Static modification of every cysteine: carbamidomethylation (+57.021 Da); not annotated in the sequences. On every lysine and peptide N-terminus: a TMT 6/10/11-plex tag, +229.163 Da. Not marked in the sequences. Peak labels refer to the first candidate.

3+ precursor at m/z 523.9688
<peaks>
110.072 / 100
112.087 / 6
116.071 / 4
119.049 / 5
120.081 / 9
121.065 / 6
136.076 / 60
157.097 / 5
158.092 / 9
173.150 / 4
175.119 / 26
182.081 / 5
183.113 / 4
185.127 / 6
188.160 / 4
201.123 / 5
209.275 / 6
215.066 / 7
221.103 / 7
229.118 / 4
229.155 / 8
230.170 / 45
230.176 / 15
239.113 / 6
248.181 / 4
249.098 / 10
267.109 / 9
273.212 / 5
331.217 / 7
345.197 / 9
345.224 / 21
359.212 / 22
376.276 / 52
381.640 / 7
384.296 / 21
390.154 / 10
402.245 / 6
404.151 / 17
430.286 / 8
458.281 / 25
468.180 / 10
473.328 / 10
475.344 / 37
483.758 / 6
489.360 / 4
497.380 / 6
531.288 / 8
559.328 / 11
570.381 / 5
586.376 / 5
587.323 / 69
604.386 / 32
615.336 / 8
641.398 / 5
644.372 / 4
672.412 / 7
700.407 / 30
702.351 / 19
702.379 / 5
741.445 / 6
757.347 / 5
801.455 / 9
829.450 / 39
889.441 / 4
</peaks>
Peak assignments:
110.07 → immonium H
587.32 → b(3)
376.28 → y(1)
230.17 → intact tag
829.45 → b(5)
475.34 → y(2)
604.39 → y(3)
700.41 → b(4)
458.28 → b(2)
359.21 → b(1)
559.33 → a(3)
249.10 → internal EH-H2O
267.11 → internal EH
801.46 → a(5)
430.29 → a(2)
331.22 → a(1)
672.41 → a(4)
741.45 → y(4)
483.76 → b(6)++
239.11 → internal EH-CO
586.38 → y(3)-H2O
201.12 → internal VE-CO
229.12 → internal VE
Rank 1: EVELEHEVK
Estimated probability: 0.99
PTMs: only the fixed ones
Chemical formula: C64[13C]8H118N14[15N]2O22
Theoretical neutral mass: 1568.8816 Da
Precursor error: +1.9 ppm
Explained intensity: 58%
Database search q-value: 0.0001
Protein match: Rab11 family-interacting protein 4 (RAB11FIP4, Q86YS3)
Residues: 539-547
Species: Homo sapiens

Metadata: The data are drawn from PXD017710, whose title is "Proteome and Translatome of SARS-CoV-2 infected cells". Sample origin: Homo sapiens. Conditions of this sample: run type: fraction series; material: cells; fraction: 1. Proteolysis: trypsin. The measurements used Q Exactive HF as the mass spectrometer and HCD for fragmentation.